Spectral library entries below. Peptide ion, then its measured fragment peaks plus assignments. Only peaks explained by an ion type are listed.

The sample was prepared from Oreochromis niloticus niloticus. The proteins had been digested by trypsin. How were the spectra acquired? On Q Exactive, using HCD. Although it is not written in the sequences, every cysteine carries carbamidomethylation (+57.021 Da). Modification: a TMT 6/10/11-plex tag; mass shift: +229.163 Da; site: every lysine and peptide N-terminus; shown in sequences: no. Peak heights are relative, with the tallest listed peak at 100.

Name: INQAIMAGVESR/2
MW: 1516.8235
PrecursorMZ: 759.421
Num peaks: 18
101.072 10 imm(Q)
102.056 10 imm(E)
104.054 4 imm(M)
112.087 7 imm(R-NH3)
158.093 4 y1-NH3
175.120 27 y1
230.171 100 cleaved tag
245.125 3 y2-NH3
262.151 16 y2
315.260 15 a1
343.255 19 b1
457.299 3 b2
656.394 7 b4
769.480 7 b5
900.523 3 b6
1028.581 4 b8
1175.585 6 y11
1256.677 3 b10
Match probability: 0.99

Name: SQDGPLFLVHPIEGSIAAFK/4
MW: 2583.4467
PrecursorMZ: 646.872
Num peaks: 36
102.055 4 imm(E)
110.072 59 imm(H)
115.087 14 int. AA-CO
120.081 87 imm(F)
143.082 9 int. AA
183.150 15 int. PL-CO
185.129 2 int. IA
211.145 8 int. PL
230.171 28 cleaved tag
235.119 2 int. HP
262.176 11 y2++
340.187 5 int. PIE
376.276 100 y1
397.209 2 int. PIEG
484.241 4 int. PIEGS
523.346 89 y2
560.289 23 b3
594.383 47 y3
617.310 15 b4
662.369 17 b10++
665.421 31 y4
710.895 5 b11++
767.435 6 b12++
767.936 7 b12++ isotope
827.448 12 b6
831.961 8 b13++
860.468 8 b14++
894.980 35 b15-H2O++
903.984 18 b15++
946.524 4 a7
951.521 9 b16-H2O++
974.515 15 b7
996.044 5 b17++
1087.601 15 b8
1186.669 25 b9
1323.732 14 b10
Match probability: 0.99

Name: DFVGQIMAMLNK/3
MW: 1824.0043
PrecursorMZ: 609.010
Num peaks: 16
101.071 10 imm(Q)
104.053 40 imm(M)
120.081 100 imm(F)
230.170 48 cleaved tag
345.197 5 b1
376.275 34 y1
490.318 41 y2
492.266 7 b2
591.332 14 b3
603.402 20 y3
648.354 10 b4
734.442 8 y4
776.413 47 b5
805.478 8 y5
889.495 17 b6
1020.539 5 b7
Match probability: 0.99